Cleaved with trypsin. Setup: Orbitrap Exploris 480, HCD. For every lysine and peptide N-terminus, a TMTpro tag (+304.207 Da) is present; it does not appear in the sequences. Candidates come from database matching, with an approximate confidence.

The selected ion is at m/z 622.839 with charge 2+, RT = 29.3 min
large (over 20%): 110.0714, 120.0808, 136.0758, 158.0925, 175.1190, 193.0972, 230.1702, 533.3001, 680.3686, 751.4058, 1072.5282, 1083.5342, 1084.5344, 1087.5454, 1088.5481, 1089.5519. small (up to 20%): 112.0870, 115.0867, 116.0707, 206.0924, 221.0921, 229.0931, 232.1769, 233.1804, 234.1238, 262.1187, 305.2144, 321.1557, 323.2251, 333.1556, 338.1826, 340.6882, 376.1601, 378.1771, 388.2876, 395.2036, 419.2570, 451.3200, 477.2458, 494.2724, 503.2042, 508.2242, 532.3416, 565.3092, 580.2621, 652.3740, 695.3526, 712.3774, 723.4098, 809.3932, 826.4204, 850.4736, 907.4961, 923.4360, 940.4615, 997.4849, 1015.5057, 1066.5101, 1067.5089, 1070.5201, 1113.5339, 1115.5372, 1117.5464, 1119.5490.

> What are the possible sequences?
NNFAVGYR 0.99

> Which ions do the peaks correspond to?
y1 at 175.1190, y2 at 338.1826, y3 at 395.2036, y4 at 494.2724, y5 at 565.3092, y6 at 712.3774, y7 at 826.4204, b1 at 419.2570, b2 at 533.3001, b3 at 680.3686, b4 at 751.4058, b5 at 850.4736, b6 at 907.4961, y1-NH3 at 158.0925, y2-NH3 at 321.1557, y3-NH3 at 378.1771, y4-NH3 at 477.2458, y6-NH3 at 695.3526, y7-NH3 at 809.3932, a3 at 652.3740, a4 at 723.4098, internal-GY-CO at 193.0972, internal-GY at 221.0921, internal-NF-CO at 234.1238, internal-NF at 262.1187, internal-NFA at 333.1556, immonium R-NH3 at 112.0870, immonium F at 120.0808, immonium Y at 136.0758, intact tag at 305.2144